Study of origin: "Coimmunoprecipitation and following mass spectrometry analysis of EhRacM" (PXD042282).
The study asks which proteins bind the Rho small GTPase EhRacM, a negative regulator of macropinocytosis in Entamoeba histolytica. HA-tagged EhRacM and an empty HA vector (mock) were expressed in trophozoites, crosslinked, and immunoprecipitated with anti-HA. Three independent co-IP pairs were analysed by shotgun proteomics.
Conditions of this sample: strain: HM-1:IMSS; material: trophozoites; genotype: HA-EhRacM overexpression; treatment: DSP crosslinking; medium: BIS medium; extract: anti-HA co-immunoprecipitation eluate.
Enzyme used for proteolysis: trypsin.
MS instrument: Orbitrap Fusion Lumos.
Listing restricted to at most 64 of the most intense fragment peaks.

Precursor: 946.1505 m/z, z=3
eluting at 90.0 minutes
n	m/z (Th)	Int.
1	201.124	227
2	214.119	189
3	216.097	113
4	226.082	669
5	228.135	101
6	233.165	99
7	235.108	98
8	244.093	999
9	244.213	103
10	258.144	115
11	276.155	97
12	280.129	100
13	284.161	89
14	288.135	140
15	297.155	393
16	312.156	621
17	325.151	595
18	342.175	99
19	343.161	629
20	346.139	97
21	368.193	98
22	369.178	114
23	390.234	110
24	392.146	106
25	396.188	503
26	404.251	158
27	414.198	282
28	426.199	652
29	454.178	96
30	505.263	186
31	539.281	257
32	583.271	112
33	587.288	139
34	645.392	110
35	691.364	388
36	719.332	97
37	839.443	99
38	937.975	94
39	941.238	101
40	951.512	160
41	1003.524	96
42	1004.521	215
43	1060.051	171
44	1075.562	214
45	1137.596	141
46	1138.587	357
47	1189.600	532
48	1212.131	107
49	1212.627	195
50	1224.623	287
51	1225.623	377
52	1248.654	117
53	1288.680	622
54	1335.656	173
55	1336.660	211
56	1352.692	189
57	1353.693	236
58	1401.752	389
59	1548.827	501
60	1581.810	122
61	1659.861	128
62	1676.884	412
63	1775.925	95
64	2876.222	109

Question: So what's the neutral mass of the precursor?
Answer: 2835.430 Da, i.e. (m/z − 1.00728) × 3.

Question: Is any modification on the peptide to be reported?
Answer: No, there is none to report.

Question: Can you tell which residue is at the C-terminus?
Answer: It is lysine (K).

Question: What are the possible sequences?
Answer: ENVAFSALDNVQFIVNATEEQLKEK (confidence 0.99)

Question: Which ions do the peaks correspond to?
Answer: int(NV) (214.119), a2 (216.097), b2-H2O (226.082), int(VQ) (228.135), int(FS) (235.108), b2 (244.093), y2-H2O (258.144), y2 (276.155), b3-H2O (325.151), int(NVQ) (342.175), b3 (343.161), b4-H2O (396.188), y3 (404.251), b4 (414.198), y5 (645.392), b7 (719.332), y8 (1004.521), y9 (1075.562), y20++ (1138.587), y10 (1189.600), y21++ (1212.131), y21++ M+1 (1212.627), y11 (1288.680), b24-H2O++ (1336.660), y12 (1401.752), y13 (1548.827), y14-NH3 (1659.861), y14 (1676.884), y15 (1775.925)

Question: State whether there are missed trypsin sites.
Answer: Missed after K23; count 1.

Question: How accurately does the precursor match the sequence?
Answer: The error is +0.2 ppm relative to the theoretical m/z of 946.1503.